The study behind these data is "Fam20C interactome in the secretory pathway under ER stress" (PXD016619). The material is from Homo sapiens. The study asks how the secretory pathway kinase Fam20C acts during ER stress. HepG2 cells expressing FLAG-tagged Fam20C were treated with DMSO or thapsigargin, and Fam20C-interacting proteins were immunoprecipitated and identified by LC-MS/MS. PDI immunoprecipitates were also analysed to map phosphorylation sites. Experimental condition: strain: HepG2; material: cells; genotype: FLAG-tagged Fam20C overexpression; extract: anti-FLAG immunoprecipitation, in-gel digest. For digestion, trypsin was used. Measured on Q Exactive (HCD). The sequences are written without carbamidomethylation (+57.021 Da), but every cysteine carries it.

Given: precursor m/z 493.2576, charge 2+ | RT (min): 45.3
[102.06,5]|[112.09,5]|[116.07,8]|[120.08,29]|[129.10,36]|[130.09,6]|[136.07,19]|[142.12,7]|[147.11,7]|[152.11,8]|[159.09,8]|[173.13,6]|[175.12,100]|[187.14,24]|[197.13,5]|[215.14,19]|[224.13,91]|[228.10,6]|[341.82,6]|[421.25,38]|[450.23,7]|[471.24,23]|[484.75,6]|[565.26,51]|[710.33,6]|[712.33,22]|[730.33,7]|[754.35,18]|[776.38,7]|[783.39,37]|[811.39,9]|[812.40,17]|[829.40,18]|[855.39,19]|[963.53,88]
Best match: LTVNDFVR, carrying a sodium ion in place of a proton (+21.982 Da) at an undetermined site (prob. 0.90)
Neutral mass: 984.501 Da
Peak identities:
112.09 → R-NH3 immonium
120.08 → F immonium
175.12 → y1
187.14 → a2
197.13 → b2-H2O
215.14 → b2
421.25 → y3
484.75 → precursor-NH3^2
565.26 → b5
712.33 → b6
754.35 → y6-NH3
783.39 → a7
811.39 → b7
855.39 → y7-NH3